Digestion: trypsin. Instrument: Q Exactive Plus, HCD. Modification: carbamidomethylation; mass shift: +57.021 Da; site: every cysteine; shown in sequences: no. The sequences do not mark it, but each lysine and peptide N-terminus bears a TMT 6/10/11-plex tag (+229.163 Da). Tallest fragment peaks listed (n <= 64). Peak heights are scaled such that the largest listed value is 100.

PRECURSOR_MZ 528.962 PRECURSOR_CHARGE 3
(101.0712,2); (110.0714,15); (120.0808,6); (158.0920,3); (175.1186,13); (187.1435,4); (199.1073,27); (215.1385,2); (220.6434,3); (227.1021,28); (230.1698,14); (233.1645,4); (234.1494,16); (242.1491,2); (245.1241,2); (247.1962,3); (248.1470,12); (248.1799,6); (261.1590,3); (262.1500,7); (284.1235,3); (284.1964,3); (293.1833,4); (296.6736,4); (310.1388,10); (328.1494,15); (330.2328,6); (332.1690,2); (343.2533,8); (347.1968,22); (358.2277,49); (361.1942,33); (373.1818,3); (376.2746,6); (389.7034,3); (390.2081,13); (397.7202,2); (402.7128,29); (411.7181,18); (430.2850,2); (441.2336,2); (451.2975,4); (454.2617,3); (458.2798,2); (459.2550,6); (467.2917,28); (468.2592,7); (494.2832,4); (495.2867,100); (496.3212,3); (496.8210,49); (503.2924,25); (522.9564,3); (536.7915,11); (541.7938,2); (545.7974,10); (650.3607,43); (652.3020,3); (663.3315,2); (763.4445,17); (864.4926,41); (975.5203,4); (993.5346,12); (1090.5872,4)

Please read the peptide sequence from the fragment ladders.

With a charge of 3+, the precursor at m/z 528.962 amounts to 1583.864 Da as a neutral molecule.

With water plus a proton (19.018) as the starting point, the y ladder from the C-terminus reads:
y1 175.1186: +156.1008 = R
y2 262.1500: +87.0314 = S
y3 390.2081: +128.0581 = Q
y4 503.2924: +113.0843 = L/I
y5 650.3607: +147.0683 = F
y6 763.4445: +113.0838 = L/I
y7 864.4926: +101.0481 = T
y8 993.5346: +129.0420 = E
y9 1090.5872: +97.0526 = P
From the end of the y ladder to the whole peptide (MH+): 494.28 = a mass that would fit H + Q, after taking off the terminal +229.16

From a start of one proton (1.007), the b ions read from the N-terminal end:
b1 358.2277: +357.2204 = Q with the terminal +229.16
b2 495.2867: +137.0590 = H

The matching sequence is QHPETLFLQSR, which has a calculated mass of 1583.862 Da. The ladders do not distinguish L from I.

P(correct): 99%
Peak identities: Imm-Q at 101.0712, Imm-H at 110.0714, Imm-F at 120.0808, y1-NH3 at 158.0920, y1 at 175.1186, int(TL-CO) at 187.1435, int(PE-CO) at 199.1073, int(TL) at 215.1385, int(PE) at 227.1021, tag ion at 230.1698, int(LF-CO) at 233.1645, int(LQ) at 242.1491, y2-NH3 at 245.1241, b2++ at 248.1470, int(LF) at 261.1590, y2 at 262.1500, b3++ at 296.6736, int(PET-H2O) at 310.1388, int(PET) at 328.1494, a1 at 330.2328, b1 at 358.2277, b4++ at 361.1942, y3-NH3 at 373.1818, y3 at 390.2081, b5-H2O++ at 402.7128, b5++ at 411.7181, int(PETL) at 441.2336, b6-H2O++ at 459.2550, a2 at 467.2917, b6++ at 468.2592, b2 at 495.2867, y4 at 503.2924, prec-H2O+++ at 522.9564, y9-H2O++ at 536.7915, b7++ at 541.7938, y9++ at 545.7974, y5 at 650.3607, y6 at 763.4445, y7 at 864.4926, y8-H2O at 975.5203, y8 at 993.5346, y9 at 1090.5872